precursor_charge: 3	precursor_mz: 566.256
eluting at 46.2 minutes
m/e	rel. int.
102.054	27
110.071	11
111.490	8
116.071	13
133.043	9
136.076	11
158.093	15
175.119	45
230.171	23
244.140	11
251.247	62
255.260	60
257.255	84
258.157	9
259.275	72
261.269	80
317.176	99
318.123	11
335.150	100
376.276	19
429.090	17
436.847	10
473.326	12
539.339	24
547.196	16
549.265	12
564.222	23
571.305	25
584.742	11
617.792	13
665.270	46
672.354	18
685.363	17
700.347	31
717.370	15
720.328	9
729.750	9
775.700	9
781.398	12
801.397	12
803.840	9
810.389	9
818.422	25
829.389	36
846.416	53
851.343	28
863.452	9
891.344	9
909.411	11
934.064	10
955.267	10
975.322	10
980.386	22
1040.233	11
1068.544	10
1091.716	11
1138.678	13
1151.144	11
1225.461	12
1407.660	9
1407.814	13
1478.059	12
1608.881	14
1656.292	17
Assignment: (+229.16)-RSDEEWTNDC(+57.02)R (confidence 0.99)
Chemical formula: C65[13C]4H106N21[15N]O26S; Cleavages seen: 6 of 10; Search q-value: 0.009; Source protein: EF-hand domain-containing protein (MGAL_10B009819, A0A8B6CHE5); Location: 113-123; Neutral mass: 1695.746 Da
Annotated peaks: 102.05 = E immonium, 133.04 = C(cam) immonium, 158.09 = y1-NH3+, 175.12 = y1+, 230.17 = cleaved tag, 318.12 = y2-NH3+, 335.15 = y2+, 547.20 = y4-NH3+, 564.22 = y4+, 571.31 = b3-NH3+, 665.27 = y5+, 700.35 = b4-NH3+, 717.37 = b4+, 818.42 = a5+, 829.39 = b5-NH3+, 846.42 = b5+, 851.34 = y6+, 980.39 = y7+

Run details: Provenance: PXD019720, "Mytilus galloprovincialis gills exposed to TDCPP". The analysed material came from Mytilus galloprovincialis. Sample conditions: run type: fraction series; material: gills; mixed conditions: control, solvent control (acetone) and TDCPP 10 µg/L at 7 and 28 days; extract: high pH reversed-phase peptide fraction; fraction: fraction 1. The peptides result from digestion with trypsin. The peptides were measured on LTQ Orbitrap Elite.